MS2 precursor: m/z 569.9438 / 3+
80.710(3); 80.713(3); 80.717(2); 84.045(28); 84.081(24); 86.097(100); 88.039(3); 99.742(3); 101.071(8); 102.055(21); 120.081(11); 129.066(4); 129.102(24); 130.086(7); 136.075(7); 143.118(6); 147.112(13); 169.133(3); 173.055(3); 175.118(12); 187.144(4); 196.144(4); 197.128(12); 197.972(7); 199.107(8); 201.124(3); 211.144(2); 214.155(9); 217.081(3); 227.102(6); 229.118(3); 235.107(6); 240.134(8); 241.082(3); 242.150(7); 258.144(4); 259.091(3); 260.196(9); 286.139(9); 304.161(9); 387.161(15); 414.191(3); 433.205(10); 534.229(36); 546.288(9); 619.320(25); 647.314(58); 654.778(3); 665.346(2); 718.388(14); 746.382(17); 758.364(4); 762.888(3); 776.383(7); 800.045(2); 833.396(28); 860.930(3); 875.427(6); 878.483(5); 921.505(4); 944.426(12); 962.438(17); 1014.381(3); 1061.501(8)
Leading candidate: RDDFLVEGETLEER
Est. probability: 0.99
Molecular formula: C72H114N20O28 | Calculated monoisotopic mass: 1706.8111 Da | Precursor mass error: -0.9 ppm | Bond coverage: 11 of 13 | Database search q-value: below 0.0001 | Neutral mass: 1706.810 Da | Residues whose order the peaks leave open: R1-D3
Peak identities: 84.045 -> E-H2O immonium | 86.097 -> L/I immonium | 88.039 -> D immonium | 102.055 -> E immonium | 120.081 -> F immonium | 175.118 -> y1 | 201.124 -> int(VE-CO) | 229.118 -> int(VE) | 241.082 -> int(EE-H2O) | 259.091 -> int(EE) | 286.139 -> int(VEG) | 304.161 -> y2 | 387.161 -> b3 | 433.205 -> y3 | 534.229 -> b4 | 546.288 -> y4 | 619.320 -> a5 | 647.314 -> b5 | 718.388 -> a6 | 746.382 -> b6 | 758.364 -> y6-H2O | 776.383 -> y6 | 833.396 -> y7 | 875.427 -> b7 | 944.426 -> y8-H2O | 962.438 -> y8 | 1061.501 -> b9

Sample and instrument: Organism of origin: Schistosoma mansoni. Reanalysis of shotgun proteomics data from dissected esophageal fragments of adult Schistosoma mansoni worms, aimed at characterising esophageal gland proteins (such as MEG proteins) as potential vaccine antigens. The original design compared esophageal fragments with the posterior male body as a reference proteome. Recorded for this sample: material: esophageal fragment of adult worm; time: adult, 45 days after mouse infection. The protease used was trypsin. MS used: Q Exactive HF.